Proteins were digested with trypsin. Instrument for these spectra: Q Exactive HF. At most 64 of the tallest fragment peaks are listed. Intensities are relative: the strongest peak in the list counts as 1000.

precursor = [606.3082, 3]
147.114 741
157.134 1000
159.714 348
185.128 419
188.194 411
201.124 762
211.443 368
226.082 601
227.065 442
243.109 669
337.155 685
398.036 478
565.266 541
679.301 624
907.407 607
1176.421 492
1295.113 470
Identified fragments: 147.114 y1, 157.134 a2, 185.128 b2, 201.124 LS internal, 243.109 NQ internal, 337.155 y3, 565.266 y5, 679.301 y6, 907.407 y8
Potential peptides:
- ALNQLQIEDLNDLSCK	90%
PTMs: none | Molecular formula: C76H129N21O28S | Cleavages seen: 6 of 15 | Protein: Ice nucleation protein (PROFUN_00189, A0A2P6P0Y4) | Observed mass: 1815.903 Da | Order taken from the database: A1-L2, N3-E8, D9-L10, D12-L13, S14-C15